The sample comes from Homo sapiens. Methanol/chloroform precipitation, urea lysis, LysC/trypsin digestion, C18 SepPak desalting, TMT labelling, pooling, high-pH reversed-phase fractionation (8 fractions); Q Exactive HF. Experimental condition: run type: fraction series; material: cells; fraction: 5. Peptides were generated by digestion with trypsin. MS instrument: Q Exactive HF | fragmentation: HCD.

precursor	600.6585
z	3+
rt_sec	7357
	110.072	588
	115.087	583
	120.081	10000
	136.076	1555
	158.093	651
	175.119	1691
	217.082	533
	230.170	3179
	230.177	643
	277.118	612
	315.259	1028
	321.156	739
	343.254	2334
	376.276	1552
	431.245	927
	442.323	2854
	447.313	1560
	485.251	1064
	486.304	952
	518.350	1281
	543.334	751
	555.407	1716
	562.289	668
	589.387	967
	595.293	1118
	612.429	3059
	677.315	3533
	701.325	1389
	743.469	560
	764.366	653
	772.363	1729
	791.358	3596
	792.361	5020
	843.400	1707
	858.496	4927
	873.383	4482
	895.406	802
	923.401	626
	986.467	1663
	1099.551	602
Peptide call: (+229.16)-IVIGMDVAASEFYR [99%]
Modifications: a TMT 6/10/11-plex tag on the N-terminus
Chemical formula: C79[13C]4H131N18[15N]O23S
Calculated mass: 1798.9490 Da
Error: +2.6 ppm
Matched intensity: 56%
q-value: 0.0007
From protein: Gamma-enolase (ENO2, P09104)
Organism: Homo sapiens
Measured neutral mass: 1798.954 Da
Residues the ladder does not order: S10-E11, F12-Y13
Fragment assignments:
175.119 → y1
485.251 → y3
701.325 → y5
772.363 → y6
843.400 → y7
343.254 → b1
442.323 → b2
555.407 → b3
612.429 → b4
743.469 → b5
858.496 → b6
158.093 → y1-NH3
321.156 → y2-NH3
315.259 → a1
217.082 → internal SE
277.118 → internal EF
120.081 → immonium F
136.076 → immonium Y
230.170 → tag ion
Apparently also in the isolation window: (+229.16)-SYDYDLIIIGGGSGGLAAAK(+229.16), 4+, precursor 600.59. Ions: y1 376.276, y2 447.313, y3 518.350, y4 589.387, b3 595.293, b5 873.383, b6 986.467, b7 1099.551